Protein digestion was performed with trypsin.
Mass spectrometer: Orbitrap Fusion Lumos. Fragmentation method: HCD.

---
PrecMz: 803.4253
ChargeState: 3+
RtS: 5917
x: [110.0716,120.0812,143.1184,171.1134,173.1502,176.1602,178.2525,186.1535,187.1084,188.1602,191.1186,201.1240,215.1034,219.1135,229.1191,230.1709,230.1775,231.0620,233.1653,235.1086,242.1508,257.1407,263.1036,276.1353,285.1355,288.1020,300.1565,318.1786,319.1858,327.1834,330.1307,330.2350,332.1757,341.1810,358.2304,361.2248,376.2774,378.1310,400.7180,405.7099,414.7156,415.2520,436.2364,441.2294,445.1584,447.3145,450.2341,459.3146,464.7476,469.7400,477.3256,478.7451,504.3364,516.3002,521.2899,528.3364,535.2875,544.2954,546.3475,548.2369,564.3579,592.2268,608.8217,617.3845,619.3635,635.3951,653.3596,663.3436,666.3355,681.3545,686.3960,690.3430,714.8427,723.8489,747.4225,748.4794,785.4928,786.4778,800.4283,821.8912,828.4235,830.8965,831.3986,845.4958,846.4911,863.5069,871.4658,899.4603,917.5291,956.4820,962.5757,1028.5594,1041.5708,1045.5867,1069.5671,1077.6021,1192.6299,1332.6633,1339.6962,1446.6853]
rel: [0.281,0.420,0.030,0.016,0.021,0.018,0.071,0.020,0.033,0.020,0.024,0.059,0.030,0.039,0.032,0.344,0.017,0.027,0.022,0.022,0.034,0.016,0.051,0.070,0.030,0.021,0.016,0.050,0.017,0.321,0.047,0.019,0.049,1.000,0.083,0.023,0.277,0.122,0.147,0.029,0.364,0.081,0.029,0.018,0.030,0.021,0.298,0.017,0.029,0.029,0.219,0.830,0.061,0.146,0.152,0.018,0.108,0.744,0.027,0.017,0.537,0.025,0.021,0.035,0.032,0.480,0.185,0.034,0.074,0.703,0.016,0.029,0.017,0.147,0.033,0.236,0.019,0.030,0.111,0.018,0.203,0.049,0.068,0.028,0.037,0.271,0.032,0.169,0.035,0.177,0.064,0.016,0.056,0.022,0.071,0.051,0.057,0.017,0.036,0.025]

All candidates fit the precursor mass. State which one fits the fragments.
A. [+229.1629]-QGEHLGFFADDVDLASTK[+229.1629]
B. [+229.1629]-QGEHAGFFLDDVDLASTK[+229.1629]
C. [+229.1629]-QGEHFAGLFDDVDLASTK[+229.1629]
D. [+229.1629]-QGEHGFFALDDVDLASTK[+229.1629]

C, sequence [+229.1629]-QGEHFAGLFDDVDLASTK[+229.1629]. Matches among the b and y ions: 19 for A, 23 for B, 28 for C and 20 for D.

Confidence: near certain, 99%
Fragment annotation:
376.2774 → y1
477.3256 → y2
564.3579 → y3
635.3951 → y4
748.4794 → y5
863.5069 → y6
962.5757 → y7
1077.6021 → y8
1192.6299 → y9
1339.6962 → y10
358.2304 → b1
415.2520 → b2
544.2954 → b3
681.3545 → b4
341.1810 → b4²⁺
828.4235 → b5
414.7156 → b5²⁺
899.4603 → b6
450.2341 → b6²⁺
956.4820 → b7
478.7451 → b7²⁺
1069.5671 → b8
535.2875 → b8²⁺
608.8217 → b9²⁺
666.3355 → b10²⁺
1446.6853 → b11
723.8489 → b11²⁺
830.8965 → b13²⁺
459.3146 → y2-H2O
546.3475 → y3-H2O
617.3845 → y4-H2O
845.4958 → y6-H2O
663.3436 → b4-H2O
332.1757 → b4-H2O²⁺
405.7099 → b5-H2O²⁺
441.2294 → b6-H2O²⁺
469.7400 → b7-H2O²⁺
714.8427 → b11-H2O²⁺
821.8912 → b13-H2O²⁺
330.2350 → a1
516.3002 → a3
653.3596 → a4
800.4283 → a5
871.4658 → a6
1041.5708 → a8
143.1184 → GL-CO internal
171.1134 → GL internal
187.1084 → DV-CO internal
191.1186 → FA-CO internal
201.1240 → DL-CO internal
215.1034 → DV internal
219.1135 → FA internal
229.1191 → DL internal
231.0620 → DD internal
235.1086 → FD-CO internal
242.1508 → AGL internal
257.1407 → HF-CO internal
263.1036 → FD internal
276.1353 → FAG internal
285.1355 → HF internal
300.1565 → DLA internal
330.1307 → DDV internal
378.1310 → FDD internal
445.1584 → DDVD internal
110.0716 → imm(H)
120.0812 → imm(F)
230.1709 → whole tag
831.3986 → b13²⁺ iso1